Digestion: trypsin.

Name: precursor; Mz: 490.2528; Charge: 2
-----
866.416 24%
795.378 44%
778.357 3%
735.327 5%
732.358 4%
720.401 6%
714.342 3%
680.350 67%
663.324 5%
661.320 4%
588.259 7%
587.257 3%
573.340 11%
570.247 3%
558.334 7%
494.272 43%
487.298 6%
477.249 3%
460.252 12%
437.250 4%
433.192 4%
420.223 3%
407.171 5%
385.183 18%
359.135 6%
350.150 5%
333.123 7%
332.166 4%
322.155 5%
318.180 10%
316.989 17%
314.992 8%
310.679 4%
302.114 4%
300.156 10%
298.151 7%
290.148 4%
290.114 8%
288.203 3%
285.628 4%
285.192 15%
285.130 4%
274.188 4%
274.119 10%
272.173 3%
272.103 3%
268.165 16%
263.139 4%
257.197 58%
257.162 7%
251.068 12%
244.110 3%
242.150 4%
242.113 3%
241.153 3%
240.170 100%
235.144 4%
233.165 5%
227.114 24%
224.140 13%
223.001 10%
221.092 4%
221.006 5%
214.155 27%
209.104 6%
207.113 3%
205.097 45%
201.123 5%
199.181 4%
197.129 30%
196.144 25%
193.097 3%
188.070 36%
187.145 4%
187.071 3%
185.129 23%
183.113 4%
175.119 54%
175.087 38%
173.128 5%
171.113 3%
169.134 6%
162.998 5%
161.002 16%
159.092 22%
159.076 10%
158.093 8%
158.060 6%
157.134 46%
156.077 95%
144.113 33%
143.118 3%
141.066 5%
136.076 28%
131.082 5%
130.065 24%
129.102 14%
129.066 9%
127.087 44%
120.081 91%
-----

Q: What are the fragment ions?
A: 136.08: imm. Y, 157.13: a2, 158.09: y1-NH3, 159.09: imm. W, 175.12: y1, 185.13: b2, 257.16: y2-NH3, 274.19: y2, 300.16: b3, 332.17: y5-NH3^2, 359.14: int DWG, 407.17: int WGY, 420.22: y3-NH3, 437.25: y3, 477.25: y4-NH3, 494.27: y4, 663.32: y5-NH3, 680.35: y5, 778.36: y6-NH3, 795.38: y6, 866.42: y7

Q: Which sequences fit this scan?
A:
1) LADWGYVR	high